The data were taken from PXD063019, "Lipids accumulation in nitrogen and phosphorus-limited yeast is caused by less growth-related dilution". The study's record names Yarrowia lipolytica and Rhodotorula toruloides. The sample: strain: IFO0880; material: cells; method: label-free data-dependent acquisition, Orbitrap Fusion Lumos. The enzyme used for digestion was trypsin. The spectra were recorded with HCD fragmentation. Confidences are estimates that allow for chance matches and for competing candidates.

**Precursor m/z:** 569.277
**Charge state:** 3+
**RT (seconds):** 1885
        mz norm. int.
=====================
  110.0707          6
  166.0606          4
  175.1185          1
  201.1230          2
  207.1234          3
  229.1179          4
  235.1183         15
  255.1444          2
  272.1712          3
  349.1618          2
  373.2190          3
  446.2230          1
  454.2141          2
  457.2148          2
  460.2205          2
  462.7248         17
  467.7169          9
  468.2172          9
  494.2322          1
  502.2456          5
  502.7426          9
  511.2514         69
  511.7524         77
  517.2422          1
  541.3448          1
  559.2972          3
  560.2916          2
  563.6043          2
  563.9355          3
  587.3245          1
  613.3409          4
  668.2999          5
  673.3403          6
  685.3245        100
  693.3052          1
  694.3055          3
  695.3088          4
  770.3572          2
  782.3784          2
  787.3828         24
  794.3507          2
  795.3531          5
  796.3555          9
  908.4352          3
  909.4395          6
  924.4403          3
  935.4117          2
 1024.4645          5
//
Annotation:
175.12 y_1 +R
272.17 y_2 +P
373.22 y_3 +T
559.30 y_4 +W
673.34 y_5 +N
787.38 y_6 +N
924.44 y_7 +H
462.72 y_7++
511.25 y_8++ +P
457.21 b_4
685.32 b_6 +LD
782.38 b_7 +P
460.22 b_8++ +H
517.24 b_9++ +N
255.14 y_2-NH3
770.36 y_6-NH3
454.21 y_7-NH3++
502.25 y_8-H2O++
502.74 y_8-NH3++
668.30 b_6-NH3
563.60 parent-NH3+++
201.12 internal-LD-CO
207.12 internal-PH-CO
229.12 internal-LD
235.12 internal-PH
349.16 internal-PHN
110.07 immonium H
511.75 y_8++ 13C
563.94 parent-NH3+++ 13C
Likeliest peptide: RNGELDPHNNWTPR [confident]
Monoisotopic mass: 1704.8081 Da | Share of listed intensity explained: 84% | Backbone bonds with an ion: 9 of 13 | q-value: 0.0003 | Observed mass: 1704.809 Da | Stretches of unproven order: R1-E4, L5-D6